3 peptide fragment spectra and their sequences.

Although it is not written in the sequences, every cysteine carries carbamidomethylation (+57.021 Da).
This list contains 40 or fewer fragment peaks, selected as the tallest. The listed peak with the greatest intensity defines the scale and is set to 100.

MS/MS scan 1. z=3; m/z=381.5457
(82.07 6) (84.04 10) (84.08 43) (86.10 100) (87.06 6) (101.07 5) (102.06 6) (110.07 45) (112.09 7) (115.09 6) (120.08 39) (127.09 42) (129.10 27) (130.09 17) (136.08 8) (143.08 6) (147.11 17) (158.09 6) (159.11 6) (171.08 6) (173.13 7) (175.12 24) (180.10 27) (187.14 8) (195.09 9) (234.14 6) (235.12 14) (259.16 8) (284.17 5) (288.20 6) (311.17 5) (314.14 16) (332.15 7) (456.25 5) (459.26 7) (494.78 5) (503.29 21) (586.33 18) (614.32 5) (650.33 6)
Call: HGHLGFLPHK (prob. 0.99)
Chemical formula: C54H79N17O11
Order not fixed by the main ion series: L4-P8
Ions assigned: {"K-NH3 immonium": 84.08, "L/I immonium": 86.10, "H immonium": 110.07, "F immonium": 120.08, "y1-H2O+": 129.10, "y1-NH3+": 130.09, "y1+": 147.11, "b2+": 195.09, "internal PH": 235.12, "y2+": 284.17, "b3-H2O+": 314.14, "b3+": 332.15, "y9-NH3++": 494.78, "y9++": 503.29}

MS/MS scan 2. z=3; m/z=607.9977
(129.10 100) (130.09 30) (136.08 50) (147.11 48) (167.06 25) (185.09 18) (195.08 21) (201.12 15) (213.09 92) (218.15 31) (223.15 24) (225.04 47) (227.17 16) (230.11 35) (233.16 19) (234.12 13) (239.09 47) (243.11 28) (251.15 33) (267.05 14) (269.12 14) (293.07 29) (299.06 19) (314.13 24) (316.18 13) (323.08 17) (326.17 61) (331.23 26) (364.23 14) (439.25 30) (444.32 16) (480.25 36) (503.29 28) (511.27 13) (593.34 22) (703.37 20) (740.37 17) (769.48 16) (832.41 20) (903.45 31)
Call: TQIHIM[Oxidation]PDTPDIILAK (prob. 0.99)
Chemical formula: C81H136N20O25S
Order not fixed by the main ion series: T1-Q2, I3-H4, P7-T9, P10-I12
Ions assigned: {"y1-H2O+": 129.10, "y1-NH3+": 130.09, "y1+": 147.11, "y2-NH3+": 201.12, "b2-NH3+": 213.09, "y2+": 218.15, "b2+": 230.11, "internal PDT": 314.13, "b3-NH3+": 326.17, "y3+": 331.23, "internal IHI": 364.23, "internal PDII": 439.25, "y4+": 444.32, "b4+": 480.25, "internal IHIM[Oxidation]": 511.27, "b5+": 593.34, "b6+": 740.37, "y7+": 769.48}

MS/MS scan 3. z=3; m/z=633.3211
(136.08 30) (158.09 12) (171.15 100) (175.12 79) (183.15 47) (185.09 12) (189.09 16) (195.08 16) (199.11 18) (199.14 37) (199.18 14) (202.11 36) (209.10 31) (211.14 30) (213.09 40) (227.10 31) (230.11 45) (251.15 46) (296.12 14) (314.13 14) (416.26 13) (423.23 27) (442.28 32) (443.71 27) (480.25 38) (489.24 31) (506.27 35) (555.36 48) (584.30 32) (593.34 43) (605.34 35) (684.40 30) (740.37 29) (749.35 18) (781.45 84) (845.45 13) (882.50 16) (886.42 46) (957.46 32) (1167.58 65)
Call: TQIHIM[Oxidation]PDTPEIM[Oxidation]LAR (prob. 0.90)
Chemical formula: C81H136N22O26S2
Order not fixed by the main ion series: T1-Q2, I3-H4, P7-T9, P10-I12, M13-A15
Ions assigned: {"y1-NH3+": 158.09, "y1+": 175.12, "b2-NH3+": 213.09, "b2+": 230.11, "internal PDT-H2O": 296.12, "internal PDT": 314.13, "y7++": 423.23, "y4-CH4SO+": 442.28, "b4+": 480.25, "y4-NH3+": 489.24, "y4+": 506.27, "y5-CH4SO+": 555.36, "b5+": 593.34, "y6-CH4SO+": 684.40, "b6+": 740.37, "y7-CH4SO+": 781.45, "y7+": 845.45, "y8-CH4SO+": 882.50}

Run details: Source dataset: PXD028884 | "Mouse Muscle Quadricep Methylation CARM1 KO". The analysed material came from Mus musculus. The sample: material: quadriceps muscle; genotype: CARM1 muscle knockout; extract: monomethyl arginine immunoaffinity enrichment. Digestion: trypsin. Instrument: Q Exactive HF, HCD.